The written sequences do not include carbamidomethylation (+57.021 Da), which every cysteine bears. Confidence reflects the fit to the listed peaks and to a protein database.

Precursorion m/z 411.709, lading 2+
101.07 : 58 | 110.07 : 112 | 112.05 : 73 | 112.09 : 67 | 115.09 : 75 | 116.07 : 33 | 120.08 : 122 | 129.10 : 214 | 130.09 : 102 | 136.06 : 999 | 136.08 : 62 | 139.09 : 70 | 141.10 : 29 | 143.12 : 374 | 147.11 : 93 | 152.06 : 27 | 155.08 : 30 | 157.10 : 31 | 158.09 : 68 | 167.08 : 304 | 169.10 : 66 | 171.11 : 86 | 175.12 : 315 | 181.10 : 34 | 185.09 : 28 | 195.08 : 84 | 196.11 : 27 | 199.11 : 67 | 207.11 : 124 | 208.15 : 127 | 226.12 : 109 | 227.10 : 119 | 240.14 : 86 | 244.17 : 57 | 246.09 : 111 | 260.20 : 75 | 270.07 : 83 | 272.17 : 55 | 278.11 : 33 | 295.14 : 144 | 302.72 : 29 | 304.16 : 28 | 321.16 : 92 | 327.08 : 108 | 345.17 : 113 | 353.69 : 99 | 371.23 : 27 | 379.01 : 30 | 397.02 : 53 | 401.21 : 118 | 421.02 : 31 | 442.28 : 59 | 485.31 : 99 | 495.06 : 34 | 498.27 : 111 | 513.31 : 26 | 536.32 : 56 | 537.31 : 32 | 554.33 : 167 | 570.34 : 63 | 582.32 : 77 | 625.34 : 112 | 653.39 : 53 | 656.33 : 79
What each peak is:
147.11  y1
260.20  y2
485.31  y4
171.11  b2
129.10  y1-H2O
130.09  y1-NH3
371.23  y3-NH3
554.33  y5-H3PO4
653.39  y6-H3PO4
240.14  b3-H3PO4
143.12  a2
101.07  immonium Q
Top candidate: AVS[Phospho]PQLK
Posterior probability: 0.99
Modified residues: phosphorylation on S3
Formula: C33H60N9O13P
Share of listed intensity explained: 22%
Precursor neutral mass: 821.403 Da

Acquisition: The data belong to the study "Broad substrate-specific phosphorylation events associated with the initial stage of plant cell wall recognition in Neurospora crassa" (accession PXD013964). Sample from Neurospora crassa. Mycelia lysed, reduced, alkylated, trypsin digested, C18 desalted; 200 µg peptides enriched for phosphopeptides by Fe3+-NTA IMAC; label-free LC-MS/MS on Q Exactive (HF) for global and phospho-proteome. Sample conditions: strain: FGSC 2489; genotype: wild type; medium: Vogel's salts, pre-grown on 2% sucrose; treatment: D-glucose; dose: 2 mM; time: 2 minute; extract: IMAC phosphopeptide enrichment.